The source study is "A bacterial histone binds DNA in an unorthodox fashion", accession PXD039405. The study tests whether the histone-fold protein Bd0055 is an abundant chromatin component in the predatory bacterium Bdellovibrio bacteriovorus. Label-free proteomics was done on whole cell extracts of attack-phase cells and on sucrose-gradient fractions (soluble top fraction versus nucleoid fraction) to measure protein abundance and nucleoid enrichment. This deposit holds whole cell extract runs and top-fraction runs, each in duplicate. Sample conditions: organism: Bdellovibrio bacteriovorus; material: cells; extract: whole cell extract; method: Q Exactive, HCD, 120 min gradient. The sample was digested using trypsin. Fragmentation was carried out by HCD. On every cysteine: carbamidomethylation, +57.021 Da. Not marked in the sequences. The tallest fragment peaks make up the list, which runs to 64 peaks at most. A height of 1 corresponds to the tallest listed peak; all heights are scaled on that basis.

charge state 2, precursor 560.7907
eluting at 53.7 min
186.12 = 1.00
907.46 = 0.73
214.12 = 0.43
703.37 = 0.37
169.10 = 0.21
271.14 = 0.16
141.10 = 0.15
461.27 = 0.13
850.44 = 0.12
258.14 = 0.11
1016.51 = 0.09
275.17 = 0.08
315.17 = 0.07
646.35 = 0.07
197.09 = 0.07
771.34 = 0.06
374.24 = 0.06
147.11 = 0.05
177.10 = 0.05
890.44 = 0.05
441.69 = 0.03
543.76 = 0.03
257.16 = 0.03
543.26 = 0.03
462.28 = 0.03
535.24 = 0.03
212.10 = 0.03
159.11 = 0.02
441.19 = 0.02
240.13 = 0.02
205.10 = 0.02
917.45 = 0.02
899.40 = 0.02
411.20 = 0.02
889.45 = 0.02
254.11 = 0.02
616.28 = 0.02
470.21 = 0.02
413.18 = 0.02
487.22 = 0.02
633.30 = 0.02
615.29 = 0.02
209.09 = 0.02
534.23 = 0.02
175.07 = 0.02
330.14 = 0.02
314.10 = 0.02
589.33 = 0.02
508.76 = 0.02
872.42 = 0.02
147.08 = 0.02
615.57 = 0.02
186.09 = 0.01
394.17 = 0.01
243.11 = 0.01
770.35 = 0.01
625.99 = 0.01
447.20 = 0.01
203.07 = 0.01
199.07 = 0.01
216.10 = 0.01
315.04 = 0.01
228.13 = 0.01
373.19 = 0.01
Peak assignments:
147.11 → y1 +K
275.17 → y2 +Q
374.24 → y3 +V
461.27 → y4 +S
589.33 → y5 +Q
646.35 → y6 +G
703.37 → y7 +G
850.44 → y8 +F
907.46 → y9 +G
214.12 → b2 +NV
271.14 → b3 +G
257.16 → y2-18
258.14 → y2-17
315.17 → y6-17^2
889.45 → y9-18
890.44 → y9-17
197.09 → b2-17
254.11 → b3-17
186.12 → a2
177.10 → int GF-28
186.09 → int GQ
205.10 → int GF
216.10 → int QS
228.13 → int VQ
243.11 → int GGQ
330.14 → int GGQS
Best match: NVGFGGQSVQK
ID confidence: near certain
PTMs: none | Molecular formula: C48H77N15O16 | Precursor mass error: -0.4 ppm | Backbone bonds with an ion: 9 of 10 | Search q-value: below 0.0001 | From protein: Glutamine--fructose-6-phosphate aminotransferase [isomerizing] (glmS, A0A1Z3N4T2) | Position in protein: 282-292 | Species: Bdellovibrio bacteriovorus | Observed mass: 1119.567 Da | Order not shown by the fragments: N1-V2